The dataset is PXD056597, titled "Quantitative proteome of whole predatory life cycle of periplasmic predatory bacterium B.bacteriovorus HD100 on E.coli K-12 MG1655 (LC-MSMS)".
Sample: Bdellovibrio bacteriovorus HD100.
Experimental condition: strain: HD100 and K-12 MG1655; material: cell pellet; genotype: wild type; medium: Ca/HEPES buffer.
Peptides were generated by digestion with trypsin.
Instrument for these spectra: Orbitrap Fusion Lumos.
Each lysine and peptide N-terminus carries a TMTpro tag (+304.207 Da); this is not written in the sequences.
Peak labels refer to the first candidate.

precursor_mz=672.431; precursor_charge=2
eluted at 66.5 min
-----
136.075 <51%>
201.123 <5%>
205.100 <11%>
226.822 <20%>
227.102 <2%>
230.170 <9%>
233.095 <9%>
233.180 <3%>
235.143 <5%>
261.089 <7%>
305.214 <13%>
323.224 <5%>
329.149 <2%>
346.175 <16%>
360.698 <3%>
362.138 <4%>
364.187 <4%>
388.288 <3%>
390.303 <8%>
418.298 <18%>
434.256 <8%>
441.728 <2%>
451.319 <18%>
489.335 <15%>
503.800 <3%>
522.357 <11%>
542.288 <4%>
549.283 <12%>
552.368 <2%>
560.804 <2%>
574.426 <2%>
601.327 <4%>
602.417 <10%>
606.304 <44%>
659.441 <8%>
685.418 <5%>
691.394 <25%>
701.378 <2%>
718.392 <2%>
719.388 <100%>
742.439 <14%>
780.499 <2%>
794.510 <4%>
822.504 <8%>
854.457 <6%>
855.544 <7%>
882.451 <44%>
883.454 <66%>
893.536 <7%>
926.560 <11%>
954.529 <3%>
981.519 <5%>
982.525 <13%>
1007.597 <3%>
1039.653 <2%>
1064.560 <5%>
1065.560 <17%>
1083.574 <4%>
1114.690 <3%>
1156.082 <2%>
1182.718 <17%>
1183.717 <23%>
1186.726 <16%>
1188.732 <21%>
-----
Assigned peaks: 136.075 imm. Y; 305.214 whole tag; 390.303 a1; 418.298 b1; 451.319 y1; 489.335 b2; 522.357 y2; 574.426 a3; 602.417 b3; 659.441 b4; 685.418 y3; 742.439 y4; 794.510 a5; 822.504 b5; 893.536 b6; 926.560 y6
Ranking:
1) LALGYAK (confidence 0.99)
Mods: only the fixed ones
Formula: C51[13C]14H108N10[15N]4O15
Theoretical neutral mass: 1342.8470 Da
Share of listed intensity explained: 26%
Cleavages seen: 6 of 6
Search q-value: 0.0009
Species: Bdellovibrio bacteriovorus
Order taken from the database: none